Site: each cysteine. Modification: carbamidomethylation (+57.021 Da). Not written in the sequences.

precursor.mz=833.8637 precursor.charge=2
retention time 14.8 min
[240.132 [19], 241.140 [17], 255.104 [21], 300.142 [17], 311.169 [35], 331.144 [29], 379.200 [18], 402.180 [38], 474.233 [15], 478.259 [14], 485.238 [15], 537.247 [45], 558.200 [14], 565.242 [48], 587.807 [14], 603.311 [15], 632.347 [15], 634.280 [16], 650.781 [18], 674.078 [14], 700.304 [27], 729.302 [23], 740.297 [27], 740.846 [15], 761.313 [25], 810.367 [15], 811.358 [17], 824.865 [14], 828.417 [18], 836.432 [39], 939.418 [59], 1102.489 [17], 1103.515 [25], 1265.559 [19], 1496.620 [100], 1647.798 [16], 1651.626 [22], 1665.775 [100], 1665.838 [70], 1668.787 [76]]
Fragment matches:
mz,ion
379.200,y3
939.418,y8
1102.489,y9
1265.559,y10
1496.620,y12
331.144,b3
402.180,b4
565.242,b5
740.297,y12-NH3^2
537.247,a5
824.865,precursor-H2O^2
558.200,CAYY internal
ID: GICAYYDQM(ox)AVMTK (90%)
PTMs: oxidation on M9
Formula: C71H111N17O23S3
Calculated mass: 1665.7201 Da
Precursor error: -4.3 ppm
Intensity explained: 37%
Backbone bonds with an ion: 6 of 13
Organism: Akkermansia muciniphila

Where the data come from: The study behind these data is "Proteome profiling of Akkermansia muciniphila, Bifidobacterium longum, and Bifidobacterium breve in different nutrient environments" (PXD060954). The origin of the sample is Akkermansia muciniphila ATCC BAA-835. Protease used: trypsin. The mass spectrometer was timsTOF Pro.